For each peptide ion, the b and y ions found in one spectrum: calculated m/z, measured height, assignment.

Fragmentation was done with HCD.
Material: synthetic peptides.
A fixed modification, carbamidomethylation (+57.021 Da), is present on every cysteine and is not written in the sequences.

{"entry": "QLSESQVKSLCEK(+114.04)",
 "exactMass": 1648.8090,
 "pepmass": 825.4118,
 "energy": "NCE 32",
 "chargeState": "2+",
 "mz_array": [242.150, 261.156, 329.182, 390.198, 489.258, 550.229, 663.313, 750.345, 878.440, 977.508, 1105.567, 1192.599, 1321.642, 1408.674],
 "intensity_array": [460, 1000, 190, 210, 160, 500, 150, 400, 970, 470, 250, 650, 220, 740],
 "annotation": ["b2", "y1", "b3", "y2", "y7²⁺", "y3", "y4", "y5", "y6", "y7", "y8", "y9", "y10", "y11"]}

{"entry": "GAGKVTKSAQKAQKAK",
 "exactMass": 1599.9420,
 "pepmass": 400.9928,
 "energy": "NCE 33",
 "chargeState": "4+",
 "mz_array": [129.066, 147.113, 218.150, 346.245, 401.251, 436.769, 472.628, 480.285, 491.635, 544.333, 545.341, 594.857, 644.391, 673.436, 801.494, 959.563],
 "intensity_array": [500, 830, 410, 360, 1000, 160, 190, 670, 680, 230, 610, 690, 660, 320, 160, 170],
 "annotation": ["b2", "y1", "y2", "y3", "y7²⁺", "y8²⁺", "y13³⁺", "y9²⁺", "y14³⁺", "y10²⁺", "y5", "y11²⁺", "y12²⁺", "y6", "y7", "y9"]}

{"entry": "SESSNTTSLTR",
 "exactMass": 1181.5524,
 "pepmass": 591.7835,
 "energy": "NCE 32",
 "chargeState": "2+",
 "mz_array": [175.119, 217.082, 276.167, 304.114, 389.251, 391.146, 476.283, 483.746, 505.189, 577.330, 606.237, 678.378, 792.421, 879.453, 966.485],
 "intensity_array": [90, 690, 100, 120, 80, 10, 270, 10, 10, 430, 10, 410, 420, 390, 1000],
 "annotation": ["y1", "b2", "y2", "b3", "y3", "b4", "y4", "y9²⁺", "b5", "y5", "b6", "y6", "y7", "y8", "y9"]}

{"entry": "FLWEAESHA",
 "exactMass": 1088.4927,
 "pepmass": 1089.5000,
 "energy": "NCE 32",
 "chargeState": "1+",
 "mz_array": [227.114, 261.160, 314.146, 443.188, 447.239, 514.226, 576.282, 647.319, 829.348, 942.432],
 "intensity_array": [1000, 210, 880, 460, 490, 560, 250, 270, 320, 210],
 "annotation": ["y2", "b2", "y3", "y4", "b3", "y5", "b4", "b5", "y7", "y8"]}

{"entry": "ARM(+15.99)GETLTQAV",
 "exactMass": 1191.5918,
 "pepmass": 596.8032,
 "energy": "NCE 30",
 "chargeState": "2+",
 "mz_array": [118.086, 189.123, 317.182, 331.650, 388.192, 418.230, 438.716, 502.745, 538.264, 561.245, 662.293, 775.377, 876.424, 1004.483, 1075.520],
 "intensity_array": [350, 680, 140, 60, 240, 110, 450, 330, 710, 240, 400, 1000, 590, 620, 210],
 "annotation": ["y1", "y2", "y3", "b6²⁺", "b7²⁺", "y4", "b8²⁺", "b9²⁺", "b10²⁺", "b5", "b6", "b7", "b8", "b9", "b10"]}

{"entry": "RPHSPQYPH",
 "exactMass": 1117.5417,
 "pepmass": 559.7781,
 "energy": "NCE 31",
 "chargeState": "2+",
 "mz_array": [156.077, 253.130, 254.161, 352.185, 416.193, 433.717, 478.252, 482.243, 641.304, 703.363, 728.336, 865.395, 866.427],
 "intensity_array": [360, 1000, 120, 180, 90, 310, 240, 70, 130, 280, 50, 40, 820],
 "annotation": ["y1", "y2", "b2", "b6²⁺", "y3", "b7²⁺", "b4", "b8²⁺", "y5", "b6", "y6", "y7", "b7"]}

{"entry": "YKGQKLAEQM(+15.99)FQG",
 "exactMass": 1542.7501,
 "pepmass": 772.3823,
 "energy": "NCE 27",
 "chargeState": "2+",
 "mz_array": [204.098, 292.166, 349.187, 351.166, 477.246, 498.202, 597.303, 605.341, 670.837, 690.851, 718.425, 734.866, 789.462, 826.340, 918.504, 939.424, 1046.563, 1067.519, 1193.598, 1252.599, 1340.667],
 "intensity_array": [460, 580, 50, 320, 210, 150, 370, 260, 590, 160, 340, 1000, 440, 100, 330, 100, 400, 80, 390, 570, 360],
 "annotation": ["y2", "b2", "b3", "y3", "b4", "y4", "b10²⁺", "b5", "b11²⁺", "y12²⁺", "b6", "b12²⁺", "b7", "y7", "b8", "y8", "b9", "y9", "b10", "y11", "b11"]}

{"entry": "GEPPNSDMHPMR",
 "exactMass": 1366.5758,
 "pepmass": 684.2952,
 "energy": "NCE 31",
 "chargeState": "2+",
 "mz_array": [175.119, 187.071, 403.212, 540.271, 542.737, 582.252, 591.263, 671.312, 873.371, 987.414, 1084.466, 1181.519],
 "intensity_array": [10, 20, 40, 10, 90, 20, 1000, 30, 20, 20, 80, 30],
 "annotation": ["y1", "b2", "y3", "y4", "y9²⁺", "b6", "y10²⁺", "y5", "y7", "y8", "y9", "y10"]}

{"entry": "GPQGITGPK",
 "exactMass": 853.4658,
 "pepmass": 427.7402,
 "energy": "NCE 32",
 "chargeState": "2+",
 "mz_array": [147.113, 155.081, 244.166, 283.140, 301.187, 340.162, 350.703, 399.229, 402.235, 515.319, 572.340, 700.399],
 "intensity_array": [40, 350, 160, 50, 260, 30, 10, 380, 290, 80, 1000, 510],
 "annotation": ["y1", "b2", "y2", "b3", "y3", "b4", "y7²⁺", "y8²⁺", "y4", "y5", "y6", "y7"]}

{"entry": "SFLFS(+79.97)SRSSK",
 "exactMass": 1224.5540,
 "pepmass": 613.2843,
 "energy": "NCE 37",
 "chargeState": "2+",
 "mz_array": [147.113, 234.145, 235.108, 348.192, 564.310, 878.377],
 "intensity_array": [400, 40, 1000, 130, 330, 40],
 "annotation": ["y1", "y2", "b2", "b3", "y5", "y7"]}

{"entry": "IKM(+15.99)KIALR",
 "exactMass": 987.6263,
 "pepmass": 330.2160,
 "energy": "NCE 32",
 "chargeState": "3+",
 "mz_array": [175.119, 195.114, 242.186, 288.203, 300.713, 359.240, 389.222, 438.278, 472.324, 600.419, 747.455],
 "intensity_array": [1000, 160, 70, 220, 40, 910, 50, 70, 620, 650, 70],
 "annotation": ["y1", "b3²⁺", "b2", "y2", "y5²⁺", "y3", "b3", "y7²⁺", "y4", "y5", "y6"]}